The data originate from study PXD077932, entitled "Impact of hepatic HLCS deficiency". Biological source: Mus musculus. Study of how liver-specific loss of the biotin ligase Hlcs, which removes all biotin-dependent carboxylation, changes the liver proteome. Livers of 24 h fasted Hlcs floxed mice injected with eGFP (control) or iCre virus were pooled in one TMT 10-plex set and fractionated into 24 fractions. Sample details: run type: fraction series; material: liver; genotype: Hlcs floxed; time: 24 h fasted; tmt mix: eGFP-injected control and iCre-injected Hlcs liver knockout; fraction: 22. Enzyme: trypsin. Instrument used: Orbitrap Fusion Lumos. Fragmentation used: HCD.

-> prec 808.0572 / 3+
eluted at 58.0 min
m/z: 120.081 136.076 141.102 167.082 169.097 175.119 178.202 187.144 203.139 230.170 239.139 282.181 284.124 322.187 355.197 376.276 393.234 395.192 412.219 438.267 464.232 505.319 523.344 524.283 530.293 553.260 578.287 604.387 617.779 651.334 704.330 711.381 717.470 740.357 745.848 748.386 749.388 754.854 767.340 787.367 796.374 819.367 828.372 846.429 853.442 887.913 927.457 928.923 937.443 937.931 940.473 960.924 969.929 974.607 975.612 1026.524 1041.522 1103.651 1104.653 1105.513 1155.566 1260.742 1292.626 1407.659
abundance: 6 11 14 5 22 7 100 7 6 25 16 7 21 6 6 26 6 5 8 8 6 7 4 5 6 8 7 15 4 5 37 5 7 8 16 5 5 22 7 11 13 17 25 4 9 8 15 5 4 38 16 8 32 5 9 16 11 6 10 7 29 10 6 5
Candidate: (tmt)-AHC(cam)LSEVEHDTM(ox)PADLPAIA
Match confidence: high, 98%
Modified residues: a TMT 6/10/11-plex tag on the N-terminus, carbamidomethylation on C3 and oxidation on M12
Calculated mass: 2421.1507 Da
Precursor mass error: -0.4 ppm
Bonds covered: 11 of 19
Source protein: Albumin (Alb, P07724)
Position in protein: 311-330
Observed mass: 2421.150 Da
Specificity: one end was not made by the enzyme
Ion assignments:
203.14,y2
438.27,b2
711.38,b4
927.46,b6
464.23,b6^2
1026.52,b7
1155.57,b8
578.29,b8^2
1292.63,b9
1407.66,b10
704.33,b10^2
754.85,b11^2
828.37,b12^2
969.93,b15^2
745.85,b11-H2O^2
819.37,b12-H2O^2
960.92,b15-H2O^2
282.18,int(LPA)
284.12,int(PAD)
230.17,whole tag